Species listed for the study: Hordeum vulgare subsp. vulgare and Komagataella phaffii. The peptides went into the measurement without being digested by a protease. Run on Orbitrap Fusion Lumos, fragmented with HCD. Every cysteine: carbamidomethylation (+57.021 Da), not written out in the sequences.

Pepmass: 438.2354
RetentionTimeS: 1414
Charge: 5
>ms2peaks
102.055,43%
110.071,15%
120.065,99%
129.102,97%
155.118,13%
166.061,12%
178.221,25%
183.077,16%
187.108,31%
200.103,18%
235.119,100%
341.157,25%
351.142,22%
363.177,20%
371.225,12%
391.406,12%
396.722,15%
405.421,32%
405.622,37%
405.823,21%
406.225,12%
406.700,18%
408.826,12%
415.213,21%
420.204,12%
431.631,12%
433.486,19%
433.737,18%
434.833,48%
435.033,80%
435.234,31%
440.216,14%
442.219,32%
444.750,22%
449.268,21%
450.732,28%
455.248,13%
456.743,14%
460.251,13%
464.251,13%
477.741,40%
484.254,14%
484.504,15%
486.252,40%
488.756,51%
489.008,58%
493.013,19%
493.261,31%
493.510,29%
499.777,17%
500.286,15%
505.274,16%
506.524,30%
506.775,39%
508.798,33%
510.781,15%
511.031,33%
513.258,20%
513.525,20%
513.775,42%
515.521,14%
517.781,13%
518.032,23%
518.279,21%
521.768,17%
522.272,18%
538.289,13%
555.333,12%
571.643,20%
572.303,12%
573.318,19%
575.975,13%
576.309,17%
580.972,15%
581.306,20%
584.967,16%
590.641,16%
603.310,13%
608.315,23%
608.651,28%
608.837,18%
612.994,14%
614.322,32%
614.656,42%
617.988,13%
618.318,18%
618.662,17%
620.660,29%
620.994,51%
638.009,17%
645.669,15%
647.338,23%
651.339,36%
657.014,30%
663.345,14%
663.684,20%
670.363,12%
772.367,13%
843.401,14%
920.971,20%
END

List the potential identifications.
1. KAQETRDAAAEKARQAKDVT | firm

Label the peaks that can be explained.
120.065: y1 | 435.033: precursor-NH3⁵⁺ M+1 | 620.994: y17³⁺ M+1 | 434.833: precursor-NH3⁵⁺ | 102.055: y1-H2O | 477.741: b9-NH3²⁺ | 486.252: b9²⁺ | 508.798: y9²⁺ | 442.219: b8-NH3²⁺ | 435.234: precursor-NH3⁵⁺ M+2 | 657.014: b18³⁺ | 620.660: y17³⁺ | 450.732: b8²⁺ | 444.750: y8²⁺ | 415.213: b7²⁺ | 513.258: b10-NH3²⁺ | 663.684: y18³⁺ M+1 | 573.318: y10²⁺ | 522.272: b10²⁺ M+1 | 608.837: y11²⁺ | 406.700: b7-NH3²⁺ | 521.768: b10²⁺ | 576.309: b16³⁺ M+1 | 500.286: y9-NH3²⁺ | 440.216: b4-NH3 | 663.345: y18³⁺ | 575.975: b16³⁺ | 406.225: y11³⁺

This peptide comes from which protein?
Predicted protein (LOC123446525, F2ECH4, Hordeum vulgare), residues 200 to 219.